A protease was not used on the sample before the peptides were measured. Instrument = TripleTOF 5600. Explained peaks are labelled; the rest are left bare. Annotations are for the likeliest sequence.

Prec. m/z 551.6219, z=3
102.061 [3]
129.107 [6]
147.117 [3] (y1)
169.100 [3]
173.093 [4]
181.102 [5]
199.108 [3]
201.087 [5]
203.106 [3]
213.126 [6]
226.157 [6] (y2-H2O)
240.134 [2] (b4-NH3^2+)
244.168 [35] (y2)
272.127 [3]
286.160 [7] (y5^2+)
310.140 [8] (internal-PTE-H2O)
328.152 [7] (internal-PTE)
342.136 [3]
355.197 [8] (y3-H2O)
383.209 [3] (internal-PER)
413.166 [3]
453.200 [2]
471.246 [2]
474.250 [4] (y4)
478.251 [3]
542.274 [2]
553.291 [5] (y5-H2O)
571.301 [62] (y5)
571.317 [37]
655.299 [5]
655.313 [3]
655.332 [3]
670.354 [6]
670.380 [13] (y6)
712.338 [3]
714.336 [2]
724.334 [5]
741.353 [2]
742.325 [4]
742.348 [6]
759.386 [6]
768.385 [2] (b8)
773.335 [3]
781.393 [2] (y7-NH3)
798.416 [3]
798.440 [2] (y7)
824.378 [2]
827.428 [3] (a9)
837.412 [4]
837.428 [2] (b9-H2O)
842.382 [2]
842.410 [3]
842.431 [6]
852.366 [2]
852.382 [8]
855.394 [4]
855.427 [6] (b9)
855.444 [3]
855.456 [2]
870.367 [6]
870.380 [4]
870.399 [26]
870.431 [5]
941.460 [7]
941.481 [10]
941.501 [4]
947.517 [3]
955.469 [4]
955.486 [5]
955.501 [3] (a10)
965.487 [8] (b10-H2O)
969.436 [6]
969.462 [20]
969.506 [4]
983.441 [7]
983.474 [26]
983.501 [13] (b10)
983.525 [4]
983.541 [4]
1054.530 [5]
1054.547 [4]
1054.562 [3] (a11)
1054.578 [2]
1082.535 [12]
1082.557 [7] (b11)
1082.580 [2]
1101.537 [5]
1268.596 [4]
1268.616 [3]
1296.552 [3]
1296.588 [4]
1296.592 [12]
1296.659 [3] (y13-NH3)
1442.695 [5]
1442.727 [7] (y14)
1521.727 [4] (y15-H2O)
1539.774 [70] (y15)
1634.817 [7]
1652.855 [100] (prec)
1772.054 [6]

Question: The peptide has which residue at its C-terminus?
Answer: Lysine, symbol K.

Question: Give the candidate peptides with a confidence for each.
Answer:
1. IPERAGSGSQVPTEPK | very strong, 99%

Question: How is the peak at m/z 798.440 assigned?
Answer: m/z 798.440 is y7: the last 7 residues (QVPTEPK), charge 1+.